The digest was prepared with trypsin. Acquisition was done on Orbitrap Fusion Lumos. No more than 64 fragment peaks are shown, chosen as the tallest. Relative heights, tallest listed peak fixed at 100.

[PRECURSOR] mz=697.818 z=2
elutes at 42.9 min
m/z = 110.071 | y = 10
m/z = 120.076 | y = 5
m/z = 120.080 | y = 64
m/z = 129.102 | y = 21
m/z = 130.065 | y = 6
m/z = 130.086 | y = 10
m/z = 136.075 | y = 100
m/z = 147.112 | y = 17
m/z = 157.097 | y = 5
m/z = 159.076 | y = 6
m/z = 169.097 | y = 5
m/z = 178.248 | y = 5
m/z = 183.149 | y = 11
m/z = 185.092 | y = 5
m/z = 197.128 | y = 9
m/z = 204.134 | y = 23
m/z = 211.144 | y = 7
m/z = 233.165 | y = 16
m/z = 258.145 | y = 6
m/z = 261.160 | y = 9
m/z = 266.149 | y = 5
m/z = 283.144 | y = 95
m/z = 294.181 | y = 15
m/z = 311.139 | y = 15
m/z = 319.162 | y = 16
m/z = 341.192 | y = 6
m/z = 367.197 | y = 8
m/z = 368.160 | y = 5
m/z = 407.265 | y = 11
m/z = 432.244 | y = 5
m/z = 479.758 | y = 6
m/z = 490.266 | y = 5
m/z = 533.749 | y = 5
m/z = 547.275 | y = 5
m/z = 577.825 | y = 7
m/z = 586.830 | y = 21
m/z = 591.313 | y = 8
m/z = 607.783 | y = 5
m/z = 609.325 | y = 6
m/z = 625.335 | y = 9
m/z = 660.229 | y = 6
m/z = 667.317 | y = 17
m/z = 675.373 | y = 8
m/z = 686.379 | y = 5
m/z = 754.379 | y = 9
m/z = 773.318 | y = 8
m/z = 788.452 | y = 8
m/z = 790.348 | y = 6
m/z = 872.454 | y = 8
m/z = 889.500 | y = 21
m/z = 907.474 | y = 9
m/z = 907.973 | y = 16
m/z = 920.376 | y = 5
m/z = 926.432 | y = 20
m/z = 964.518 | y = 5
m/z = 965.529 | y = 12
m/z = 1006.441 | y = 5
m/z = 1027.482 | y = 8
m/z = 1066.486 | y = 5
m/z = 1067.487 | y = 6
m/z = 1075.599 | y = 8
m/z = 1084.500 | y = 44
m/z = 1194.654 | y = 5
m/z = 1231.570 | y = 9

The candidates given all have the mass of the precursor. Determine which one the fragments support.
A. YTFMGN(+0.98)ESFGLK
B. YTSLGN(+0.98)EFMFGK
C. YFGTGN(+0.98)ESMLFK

Candidate C.

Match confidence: high
Peak annotations: Imm-F (120.080), y1-H2O+ (129.102), y1-NH3+ (130.086), Imm-Y (136.075), y1+ (147.112), internal GT (159.076), internal LF-CO (233.165), internal LF (261.160), a2+ (283.144), y2+ (294.181), b2+ (311.139), b3+ (368.160), y3+ (407.265), y10-H2O++ (533.749), y5+ (625.335), y6+ (754.379), y8+ (926.432), y9+ (1027.482), y10-H2O+ (1066.486), y10-H2O+ 13C (1067.487), y10+ (1084.500), y11+ (1231.570)